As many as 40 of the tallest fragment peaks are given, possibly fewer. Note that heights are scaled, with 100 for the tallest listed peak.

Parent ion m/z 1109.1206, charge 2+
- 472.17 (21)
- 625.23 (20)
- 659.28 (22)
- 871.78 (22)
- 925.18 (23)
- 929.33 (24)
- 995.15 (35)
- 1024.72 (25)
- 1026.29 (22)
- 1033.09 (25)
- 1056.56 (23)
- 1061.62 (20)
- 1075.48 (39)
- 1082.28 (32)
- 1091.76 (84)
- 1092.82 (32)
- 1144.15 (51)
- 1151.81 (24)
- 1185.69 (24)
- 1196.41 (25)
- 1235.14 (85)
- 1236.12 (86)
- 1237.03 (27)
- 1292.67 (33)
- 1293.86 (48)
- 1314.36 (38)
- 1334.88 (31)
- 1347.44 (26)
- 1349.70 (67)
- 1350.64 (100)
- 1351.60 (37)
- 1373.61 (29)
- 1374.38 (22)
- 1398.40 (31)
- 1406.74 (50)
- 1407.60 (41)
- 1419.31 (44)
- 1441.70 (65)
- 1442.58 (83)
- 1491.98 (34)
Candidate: PSNSSKPTAIVNLTPAKPAPAR, probability 35%
Observed mass: 2216.227 Da
Ion assignments: none made

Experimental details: Proteins were cut into peptides with trypsin. Note that fragmentation was by CID. MS2 resolution: low (0.5 m/z tolerance).